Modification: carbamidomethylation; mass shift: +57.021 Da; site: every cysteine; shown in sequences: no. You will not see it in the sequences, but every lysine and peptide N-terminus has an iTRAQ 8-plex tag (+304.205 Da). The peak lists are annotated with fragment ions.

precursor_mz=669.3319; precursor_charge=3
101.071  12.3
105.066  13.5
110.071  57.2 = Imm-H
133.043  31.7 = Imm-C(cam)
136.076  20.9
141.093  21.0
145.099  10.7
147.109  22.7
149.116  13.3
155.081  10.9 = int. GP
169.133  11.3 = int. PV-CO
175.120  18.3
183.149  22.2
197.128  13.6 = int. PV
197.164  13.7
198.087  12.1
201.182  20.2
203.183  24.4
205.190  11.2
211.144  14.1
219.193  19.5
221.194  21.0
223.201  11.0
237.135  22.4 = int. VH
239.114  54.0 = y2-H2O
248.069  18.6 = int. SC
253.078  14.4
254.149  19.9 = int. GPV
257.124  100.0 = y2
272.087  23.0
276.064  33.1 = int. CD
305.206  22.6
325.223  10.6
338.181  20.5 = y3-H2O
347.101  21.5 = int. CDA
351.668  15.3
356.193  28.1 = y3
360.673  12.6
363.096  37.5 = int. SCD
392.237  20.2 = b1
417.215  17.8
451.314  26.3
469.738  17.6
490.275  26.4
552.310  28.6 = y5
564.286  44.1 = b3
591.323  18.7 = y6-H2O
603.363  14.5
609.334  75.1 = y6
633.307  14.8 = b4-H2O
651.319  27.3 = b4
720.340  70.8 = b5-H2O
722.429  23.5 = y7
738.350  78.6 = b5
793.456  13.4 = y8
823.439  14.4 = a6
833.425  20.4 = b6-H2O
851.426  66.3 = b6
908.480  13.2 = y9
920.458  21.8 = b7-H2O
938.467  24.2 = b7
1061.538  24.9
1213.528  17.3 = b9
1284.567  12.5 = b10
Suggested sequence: SGDSSLSCDALGPVVHT (confidence 99%)
Formula: C76[13C]7H136N23[15N]O31S | Monoisotopic mass: 2004.9729 Da | Matched intensity: 67% | Backbone bonds with an ion: 13 of 16 | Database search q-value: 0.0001 | Measured neutral mass: 2004.974 Da | Peptide ends: one end was not made by the enzyme | Order not shown by the fragments: G2-D3, P13-V14, H16-T17

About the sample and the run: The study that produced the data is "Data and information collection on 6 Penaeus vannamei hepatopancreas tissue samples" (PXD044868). Source species: Penaeus vannamei. Recorded for this sample: material: hepatopancreas; treatment: white spot syndrome virus infection; time: 12 h post infection. Peptides were generated by digestion with trypsin. Instrument | Q Exactive HF.